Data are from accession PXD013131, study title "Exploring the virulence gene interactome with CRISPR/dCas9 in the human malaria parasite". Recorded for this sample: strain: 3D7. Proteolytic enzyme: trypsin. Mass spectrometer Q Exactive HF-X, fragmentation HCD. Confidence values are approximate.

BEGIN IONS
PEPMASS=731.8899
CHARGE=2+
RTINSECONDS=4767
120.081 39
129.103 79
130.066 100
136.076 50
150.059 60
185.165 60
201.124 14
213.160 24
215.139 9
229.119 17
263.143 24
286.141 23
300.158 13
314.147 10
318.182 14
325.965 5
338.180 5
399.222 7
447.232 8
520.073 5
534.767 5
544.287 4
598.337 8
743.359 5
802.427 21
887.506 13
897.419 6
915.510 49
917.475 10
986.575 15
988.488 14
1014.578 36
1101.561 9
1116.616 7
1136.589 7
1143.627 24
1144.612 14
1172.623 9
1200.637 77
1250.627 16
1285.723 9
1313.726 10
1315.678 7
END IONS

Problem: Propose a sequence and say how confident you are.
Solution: VINDRFGIVEGLM
Estimated probability: 0.99
Competing matches: none found

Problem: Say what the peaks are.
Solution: 150.06 y1; 263.14 y2; 1136.59 y10; 1250.63 y11; 213.16 b2; 598.34 b5; 802.43 b7; 915.51 b8; 1014.58 b9; 1143.63 b10; 1200.64 b11; 1313.73 b12; 185.17 a2; 201.12 int. VE-28; 229.12 int. VE; 286.14 int. VEG; 300.16 int. EGL; 318.18 int. FGI; 120.08 imm. F

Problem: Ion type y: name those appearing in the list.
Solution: y1, y2, y10 and y11.

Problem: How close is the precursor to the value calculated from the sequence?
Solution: The calculated m/z is 731.8898, so the error is +0.2 ppm.

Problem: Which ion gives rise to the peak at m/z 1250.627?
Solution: m/z 1250.627: y11, the last 11 residues (NDRFGIVEGLM), charge 1+.